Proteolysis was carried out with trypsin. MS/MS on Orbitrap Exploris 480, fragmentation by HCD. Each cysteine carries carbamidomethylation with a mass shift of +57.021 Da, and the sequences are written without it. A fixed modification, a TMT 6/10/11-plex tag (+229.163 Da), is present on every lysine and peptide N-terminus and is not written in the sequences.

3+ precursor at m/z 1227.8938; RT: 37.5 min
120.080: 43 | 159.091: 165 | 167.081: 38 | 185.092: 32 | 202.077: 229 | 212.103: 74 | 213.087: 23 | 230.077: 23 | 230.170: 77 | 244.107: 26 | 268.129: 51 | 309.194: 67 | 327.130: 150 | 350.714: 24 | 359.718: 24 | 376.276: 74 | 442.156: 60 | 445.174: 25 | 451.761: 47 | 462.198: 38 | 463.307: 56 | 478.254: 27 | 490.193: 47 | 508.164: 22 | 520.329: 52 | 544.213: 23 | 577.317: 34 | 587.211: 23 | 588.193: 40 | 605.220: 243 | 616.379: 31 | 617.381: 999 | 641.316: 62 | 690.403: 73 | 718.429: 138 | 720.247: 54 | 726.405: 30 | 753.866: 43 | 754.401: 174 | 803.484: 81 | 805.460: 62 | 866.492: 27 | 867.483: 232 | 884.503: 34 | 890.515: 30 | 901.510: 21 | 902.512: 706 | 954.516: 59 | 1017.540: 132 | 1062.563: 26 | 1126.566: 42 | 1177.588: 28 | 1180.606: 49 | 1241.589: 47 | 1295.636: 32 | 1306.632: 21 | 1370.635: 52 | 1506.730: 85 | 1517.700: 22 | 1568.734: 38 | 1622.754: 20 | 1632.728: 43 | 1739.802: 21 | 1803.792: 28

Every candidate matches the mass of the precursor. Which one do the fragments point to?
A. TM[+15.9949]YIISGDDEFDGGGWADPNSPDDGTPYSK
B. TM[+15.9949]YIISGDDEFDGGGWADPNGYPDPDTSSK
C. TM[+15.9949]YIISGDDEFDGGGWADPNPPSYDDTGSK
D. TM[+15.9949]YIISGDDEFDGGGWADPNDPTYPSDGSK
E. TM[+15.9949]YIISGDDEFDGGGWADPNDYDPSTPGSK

Answer: E

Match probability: 99%
Identified fragments:
m/z 120.080: imm. F
m/z 159.091: imm. W
m/z 167.081: int(PS-18)
m/z 185.092: int(PS)
m/z 212.103: int(PN)
m/z 213.087: int(DP)
m/z 230.077: int(ND)
m/z 230.170: cleaved tag
m/z 244.107: int(GW)
m/z 309.194: y4^2+
m/z 327.130: int(DPN)
m/z 350.714: y5-18^2+
m/z 359.718: y5^2+
m/z 376.276: y1
m/z 442.156: int(DPND)
m/z 451.761: y7^2+
m/z 463.307: y2
m/z 478.254: b2
m/z 490.193: int(PNDY)
m/z 508.164: int(NDYD)
m/z 520.329: y3
m/z 577.317: b3-64
m/z 605.220: int(PNDYD)
m/z 617.381: y4
m/z 641.316: b3
m/z 690.403: b4-64
m/z 718.429: y5
m/z 726.405: a4
m/z 753.866: y12^2+
m/z 754.401: b4
m/z 803.484: b5-64
m/z 805.460: y6
m/z 867.483: b5
m/z 884.503: y7-18
m/z 890.515: b6-64
m/z 902.512: y7
m/z 954.516: b6
m/z 1017.540: y8
m/z 1062.563: b8-64
m/z 1126.566: b8
m/z 1177.588: b9-64
m/z 1180.606: y9
m/z 1241.589: b9
m/z 1295.636: y10
m/z 1306.632: b10-64
m/z 1370.635: b10
m/z 1506.730: y12
m/z 1517.700: b11
m/z 1568.734: b12-64
m/z 1632.728: b12
m/z 1739.802: b15-64
m/z 1803.792: b15